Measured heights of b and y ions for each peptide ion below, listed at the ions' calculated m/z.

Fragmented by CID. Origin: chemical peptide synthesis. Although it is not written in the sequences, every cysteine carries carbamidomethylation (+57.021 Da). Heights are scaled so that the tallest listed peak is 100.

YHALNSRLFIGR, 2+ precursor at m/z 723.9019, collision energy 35
232.14	10	y_2
301.13	100	b_2
345.22	10	y_3
372.17	60	b_3
424.76	7	y_7++
478.26	7	b_8++
481.78	7	y_8++
485.25	20	b_4
492.29	17	y_4
538.32	67	y_9++
551.79	17	b_9++
573.84	37	y_10++
599.29	13	b_5
605.38	33	y_5
608.34	23	b_10++
636.85	17	b_11++
642.37	30	y_11++
686.33	13	b_6
761.48	3	y_6
842.43	17	b_7
848.51	10	y_7
955.51	7	b_8
962.55	10	y_8
1075.64	13	y_9
1102.58	13	b_9
1146.67	10	y_10
1215.66	13	b_10
1272.68	30	b_11

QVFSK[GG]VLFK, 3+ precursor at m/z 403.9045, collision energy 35
147.11	26	y_1
204.14	4	y_3++
228.13	7	b_2
253.67	9	y_4++
294.18	100	y_2
352.69	4	b_5++
375.20	25	b_3
407.27	63	y_3
418.26	21	y_6++
458.77	13	b_7++
462.23	5	b_4
491.79	39	y_7++
506.33	72	y_4
532.30	10	b_8++
541.32	2	y_8++
748.47	1	y_5
835.50	1	y_6

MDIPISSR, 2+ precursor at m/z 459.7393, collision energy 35
247.07	19	b_2
280.16	5	y_5++
336.71	12	y_6++
349.18	3	y_3
360.16	42	b_3
559.32	100	y_5
570.30	2	b_5
672.40	13	y_6
787.43	7	y_7

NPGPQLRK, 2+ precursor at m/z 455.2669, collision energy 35
147.11	2	y_1
212.10	8	b_2
269.12	4	b_3
303.21	2	y_2
321.21	4	y_5++
349.72	93	y_6++
382.21	11	b_7++
398.25	100	y_7++
416.30	4	y_3
544.36	2	y_4
641.41	24	y_5
698.43	16	y_6
763.42	3	b_7
795.48	2	y_7